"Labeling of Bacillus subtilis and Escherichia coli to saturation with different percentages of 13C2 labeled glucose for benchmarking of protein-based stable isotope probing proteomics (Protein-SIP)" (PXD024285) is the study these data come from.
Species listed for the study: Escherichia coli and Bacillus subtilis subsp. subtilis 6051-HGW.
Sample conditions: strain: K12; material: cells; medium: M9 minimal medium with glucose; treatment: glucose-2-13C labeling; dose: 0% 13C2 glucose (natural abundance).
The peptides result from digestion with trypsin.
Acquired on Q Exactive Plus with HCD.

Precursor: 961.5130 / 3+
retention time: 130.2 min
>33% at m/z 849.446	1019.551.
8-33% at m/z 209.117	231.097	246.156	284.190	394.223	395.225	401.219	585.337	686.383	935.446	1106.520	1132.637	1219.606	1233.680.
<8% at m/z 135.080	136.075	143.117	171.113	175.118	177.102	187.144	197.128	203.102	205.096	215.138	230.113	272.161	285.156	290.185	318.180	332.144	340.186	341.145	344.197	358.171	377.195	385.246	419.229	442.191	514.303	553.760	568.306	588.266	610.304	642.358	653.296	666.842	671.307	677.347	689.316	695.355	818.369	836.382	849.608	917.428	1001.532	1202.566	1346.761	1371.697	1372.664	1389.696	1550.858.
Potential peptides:
* TETQQTFVNGLLGFITLGIYTPLEAR 99%
Elemental formula: C132H208N32O40 | Share of listed intensity explained: 78% | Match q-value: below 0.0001 | Source protein: Prophage lipoprotein Bor homolog (borD, P77330) | Position in protein: 67-92 | Precursor neutral mass: 2881.517 Da
Peak annotations: Imm-Y at 136.08 | int. GL-CO at 143.12 | int. GL at 171.11 | y1+ at 175.12 | int. GF-CO at 177.10 | int. IT-CO at 187.14 | int. IT-H2O at 197.13 | a2+ at 203.10 | int. GF at 205.10 | int. IT at 215.14 | int. TQ at 230.11 | b2+ at 231.10 | y2+ at 246.16 | int. TLG at 272.16 | int. NGL at 285.16 | int. LGF at 318.18 | b3+ at 332.14 | int. PLE at 340.19 | y3-NH3+ at 358.17 | int. ITLG at 385.25 | int. GFIT at 419.23 | b4-H2O+ at 442.19 | y5-NH3+ at 568.31 | y5+ at 585.34 | b5+ at 588.27 | b6-H2O+ at 671.31 | y6+ at 686.38 | b6+ at 689.32 | b7-H2O+ at 818.37 | b7+ at 836.38 | y7+ at 849.45 | b8-H2O+ at 917.43 | b8+ at 935.45 | y9-H2O+ at 1001.53 | y9+ at 1019.55 | b10+ at 1106.52 | y10+ at 1132.64 | b11-NH3+ at 1202.57 | b11+ at 1219.61 | y11+ at 1233.68 | y12+ at 1346.76 | b13-H2O+ at 1371.70 | b13-NH3+ at 1372.66 | b13+ at 1389.70 | y14+ at 1550.86